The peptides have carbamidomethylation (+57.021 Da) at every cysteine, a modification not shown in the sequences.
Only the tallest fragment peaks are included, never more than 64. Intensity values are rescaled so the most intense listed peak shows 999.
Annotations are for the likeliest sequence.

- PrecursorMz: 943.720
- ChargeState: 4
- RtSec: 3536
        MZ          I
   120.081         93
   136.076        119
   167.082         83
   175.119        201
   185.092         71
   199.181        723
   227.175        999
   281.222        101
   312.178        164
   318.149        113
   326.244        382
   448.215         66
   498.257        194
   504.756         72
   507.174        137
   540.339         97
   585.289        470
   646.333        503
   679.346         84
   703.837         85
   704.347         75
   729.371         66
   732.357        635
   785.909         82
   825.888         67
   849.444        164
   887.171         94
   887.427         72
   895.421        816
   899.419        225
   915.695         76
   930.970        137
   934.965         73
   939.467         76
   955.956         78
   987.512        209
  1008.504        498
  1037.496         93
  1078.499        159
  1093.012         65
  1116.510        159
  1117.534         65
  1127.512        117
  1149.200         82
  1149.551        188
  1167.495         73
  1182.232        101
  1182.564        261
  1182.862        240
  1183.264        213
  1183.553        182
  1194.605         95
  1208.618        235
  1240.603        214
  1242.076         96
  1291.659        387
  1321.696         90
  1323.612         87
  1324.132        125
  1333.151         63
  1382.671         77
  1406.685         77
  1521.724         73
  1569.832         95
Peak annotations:
- 120.081: Imm-F
- 136.076: Imm-Y
- 167.082: internal PS-H2O
- 175.119: y1
- 185.092: internal PS
- 199.181: a2
- 227.175: b2
- 312.178: y2
- 326.244: b3
- 448.215: y6++
- 498.257: y3
- 504.756: y7++
- 507.174: internal FEDD
- 540.339: b5
- 585.289: y4
- 646.333: y10++
- 732.357: y5
- 825.888: y13++
- 849.444: b15++
- 895.421: y6
- 899.419: y14++
- 930.970: b16++
- 955.956: y15++
- 987.512: b17++
- 1008.504: y7
- 1037.496: y16++
- 1093.012: y17-NH3++
- 1149.200: y28+++
- 1149.551: y18-NH3++
- 1182.232: y29+++
- 1182.564: y29+++ 13C
- 1194.605: y9
- 1240.603: b21++
- 1242.076: y20-NH3++
- 1291.659: y10
- 1324.132: b23-NH3++
- 1406.685: y11
- 1521.724: y12
Likeliest peptide: ILVVDWDVHHGQGIQYLFEDDPSVLYFSWHR at M+1
Match probability: 0.90
Close rivals: nothing close
Chemical formula: C178H248N44O48
Explained intensity: 76%
Protein: Polyamine deacetylase HDAC10 (HDAC10, Q969S8)
Position in protein: 166-196
Taxon: Homo sapiens
Stretches of unproven order: V4-D5, W6-Q15, S23-V24

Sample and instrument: In terms of species, the sample is from Homo sapiens. Proteolysis was carried out with trypsin. Fragmentation = HCD.